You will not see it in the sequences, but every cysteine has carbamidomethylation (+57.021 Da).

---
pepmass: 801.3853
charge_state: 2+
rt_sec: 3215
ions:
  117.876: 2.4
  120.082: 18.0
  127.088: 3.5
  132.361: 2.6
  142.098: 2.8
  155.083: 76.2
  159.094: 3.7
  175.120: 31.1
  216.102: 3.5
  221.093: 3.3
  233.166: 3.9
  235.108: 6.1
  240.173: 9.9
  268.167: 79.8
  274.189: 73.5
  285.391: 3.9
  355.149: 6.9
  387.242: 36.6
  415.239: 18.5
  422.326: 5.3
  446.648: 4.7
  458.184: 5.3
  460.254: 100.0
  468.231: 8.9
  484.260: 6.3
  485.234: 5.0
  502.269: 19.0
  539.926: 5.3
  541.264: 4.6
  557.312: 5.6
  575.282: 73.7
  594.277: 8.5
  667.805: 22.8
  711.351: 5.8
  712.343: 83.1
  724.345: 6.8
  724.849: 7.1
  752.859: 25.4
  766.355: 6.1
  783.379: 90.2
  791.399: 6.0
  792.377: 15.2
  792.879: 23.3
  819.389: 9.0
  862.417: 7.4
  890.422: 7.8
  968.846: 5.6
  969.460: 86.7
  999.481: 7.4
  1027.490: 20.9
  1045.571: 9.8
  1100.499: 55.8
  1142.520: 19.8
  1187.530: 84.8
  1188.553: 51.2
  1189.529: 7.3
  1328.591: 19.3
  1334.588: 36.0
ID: PGLFSMWAHN(deam)GEVR
Estimated probability: 99%
Chemical formula: C72H104N20O20S; Mass error: +6.5 ppm; Taxon: Homo sapiens; Observed mass: 1600.756 Da; Order not fixed by the main ion series: G11-E12
Peaks accounted for: immonium F at 120.082; a2 at 127.088; b2 at 155.083; immonium W at 159.094; y1 at 175.120; int(FS) at 235.108; a3 at 240.173; b3 at 268.167; y2 at 274.189; a4 at 387.242; b4 at 415.239; y4 at 460.254; b5-H2O at 484.260; y8++ at 485.234; b5 at 502.269; y5 at 575.282; y10++ at 594.277; y11++ at 667.805; y6 at 712.343; y12++ at 724.345; y12++ M+1 at 724.849; y13++ at 752.859; y7-NH3 at 766.355; y7 at 783.379; a7 at 791.399; precursor-H2O++ at 792.377; precursor-NH3++ at 792.879; b7 at 819.389; b8 at 890.422; y8 at 969.460; b9 at 1027.490; y9 at 1100.499; b10 at 1142.520; y10 at 1187.530; b12 at 1328.591

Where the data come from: The sample was taken from Homo sapiens. Dissociation method: HCD.